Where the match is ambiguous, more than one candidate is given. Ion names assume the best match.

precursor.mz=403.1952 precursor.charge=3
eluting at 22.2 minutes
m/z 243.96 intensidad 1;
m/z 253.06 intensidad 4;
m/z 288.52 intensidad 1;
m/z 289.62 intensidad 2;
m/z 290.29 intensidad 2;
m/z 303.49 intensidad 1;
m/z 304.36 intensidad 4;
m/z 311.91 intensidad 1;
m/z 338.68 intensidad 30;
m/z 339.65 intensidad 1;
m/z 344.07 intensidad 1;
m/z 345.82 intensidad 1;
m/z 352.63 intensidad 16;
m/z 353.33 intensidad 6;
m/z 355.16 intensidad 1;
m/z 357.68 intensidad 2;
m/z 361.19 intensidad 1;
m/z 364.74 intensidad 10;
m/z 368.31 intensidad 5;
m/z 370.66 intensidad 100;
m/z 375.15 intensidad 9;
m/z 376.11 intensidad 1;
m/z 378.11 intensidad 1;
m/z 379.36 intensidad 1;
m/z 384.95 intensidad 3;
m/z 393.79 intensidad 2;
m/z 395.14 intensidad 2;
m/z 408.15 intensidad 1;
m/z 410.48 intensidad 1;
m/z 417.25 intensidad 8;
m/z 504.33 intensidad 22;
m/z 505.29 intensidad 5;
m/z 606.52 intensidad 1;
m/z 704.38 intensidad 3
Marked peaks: b(6)++ at 352.63 | b(7)-H3PO4++ at 368.31 | precursor-H3PO4+++ at 370.66 | y(3) at 375.15 | y(3) 13C at 376.11 | b(7)++ at 417.25 | y(4) at 504.33 | y(4) 13C at 505.29 | b(6) at 704.38
Proposed sequence: KTPS[Phospho]PIEAER
Posterior probability: 60%
Other candidates: KT[Phospho]PSPIEAER (prob. 30%)
The doubt is over which residue is modified.
From protein: Titin (Ttn, A2ASS6); Neutral mass: 1206.564 Da

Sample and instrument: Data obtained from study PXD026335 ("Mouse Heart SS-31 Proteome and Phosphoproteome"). Organism of origin: Mus musculus. Experimental condition: material: heart; extract: phosphopeptide enrichment (Fe-IMAC); method: LTQ Orbitrap Velos, CID ion trap MS/MS. Protein digestion was performed with trypsin. For these spectra the fragmentation method was CID. Low-resolution MS/MS; allow 0.5 m/z on fragment masses.